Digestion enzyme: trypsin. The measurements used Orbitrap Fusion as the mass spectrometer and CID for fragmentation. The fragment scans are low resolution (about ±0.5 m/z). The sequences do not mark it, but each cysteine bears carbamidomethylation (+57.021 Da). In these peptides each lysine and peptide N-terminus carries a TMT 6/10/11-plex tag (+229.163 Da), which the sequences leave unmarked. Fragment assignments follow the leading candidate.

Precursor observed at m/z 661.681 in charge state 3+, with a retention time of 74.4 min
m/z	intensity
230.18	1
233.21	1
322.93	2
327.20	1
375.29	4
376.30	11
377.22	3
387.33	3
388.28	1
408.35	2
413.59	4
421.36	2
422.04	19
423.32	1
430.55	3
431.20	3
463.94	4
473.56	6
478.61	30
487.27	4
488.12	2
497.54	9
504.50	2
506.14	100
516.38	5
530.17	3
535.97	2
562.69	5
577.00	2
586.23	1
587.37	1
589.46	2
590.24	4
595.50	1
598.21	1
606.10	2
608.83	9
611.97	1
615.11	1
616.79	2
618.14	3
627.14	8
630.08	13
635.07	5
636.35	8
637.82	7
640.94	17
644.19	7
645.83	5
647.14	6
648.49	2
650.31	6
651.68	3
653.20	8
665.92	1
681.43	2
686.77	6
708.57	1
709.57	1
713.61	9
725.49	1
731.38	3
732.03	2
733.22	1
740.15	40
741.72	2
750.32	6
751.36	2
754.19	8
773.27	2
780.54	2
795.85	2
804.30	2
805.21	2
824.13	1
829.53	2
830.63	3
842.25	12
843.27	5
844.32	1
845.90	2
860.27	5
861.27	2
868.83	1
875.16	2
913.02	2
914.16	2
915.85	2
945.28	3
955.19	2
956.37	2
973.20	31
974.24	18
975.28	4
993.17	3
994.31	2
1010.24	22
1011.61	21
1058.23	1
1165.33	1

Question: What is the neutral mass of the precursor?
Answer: 1982.021 Da, obtained as 3 × (m/z − 1.00728).

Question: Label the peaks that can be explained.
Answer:
376.30	y1
636.35	y3
750.32	y4
1010.24	y6
506.14	y6²⁺
516.38	b3
644.19	b4
773.27	b5
860.27	b6
973.20	b7
740.15	b11²⁺
804.30	b12²⁺
842.25	b6-H2O
422.04	b6-H2O²⁺ or b6-NH3²⁺
478.61	b7-H2O²⁺ or b7-NH3²⁺
377.22	y1 iso1
751.36	y4 iso1
843.27	b6-H2O iso1
861.27	b6 iso1
974.24	b7 iso1

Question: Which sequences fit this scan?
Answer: SAQQESLPYNMEK
Conf.: 0.99

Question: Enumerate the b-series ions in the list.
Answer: b3, b4, b5, b6, b7, b11 and b12.

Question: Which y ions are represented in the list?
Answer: y1, y3, y4 and y6.